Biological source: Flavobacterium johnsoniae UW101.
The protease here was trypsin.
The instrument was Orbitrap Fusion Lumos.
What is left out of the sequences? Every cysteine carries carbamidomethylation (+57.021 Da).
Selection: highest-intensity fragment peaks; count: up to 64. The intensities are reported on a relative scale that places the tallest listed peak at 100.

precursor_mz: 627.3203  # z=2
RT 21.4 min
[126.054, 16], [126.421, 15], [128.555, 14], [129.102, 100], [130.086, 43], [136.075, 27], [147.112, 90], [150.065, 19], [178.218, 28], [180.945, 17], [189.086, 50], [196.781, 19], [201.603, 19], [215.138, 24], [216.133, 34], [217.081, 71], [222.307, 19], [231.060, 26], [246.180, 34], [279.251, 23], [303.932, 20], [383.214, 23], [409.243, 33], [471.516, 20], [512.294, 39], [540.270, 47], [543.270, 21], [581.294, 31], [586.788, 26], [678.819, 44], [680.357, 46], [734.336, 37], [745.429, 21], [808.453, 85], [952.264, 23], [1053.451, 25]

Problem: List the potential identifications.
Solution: DDSKKVGDYVK
Confidence: near certain
Also possible: none close

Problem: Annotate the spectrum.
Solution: y1 = 147.112 | y2 = 246.180 | y3 = 409.243 | y5 = 581.294 | y6 = 680.357 | y7 = 808.453 | y9(2+) = 512.294 | b2 = 231.060 | y1-H2O = 129.102 | y1-NH3 = 130.086 | immonium Y = 136.075

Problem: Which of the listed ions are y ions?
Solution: y1, y2, y3, y5, y6, y7 and y9.

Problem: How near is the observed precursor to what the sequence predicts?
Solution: The m/z should be 627.3222 in theory, so the error is -3.1 ppm.

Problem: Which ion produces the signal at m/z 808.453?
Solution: Assignment for m/z 808.453: y7, i.e. the last 7 residues (KVGDYVK), charge 1+.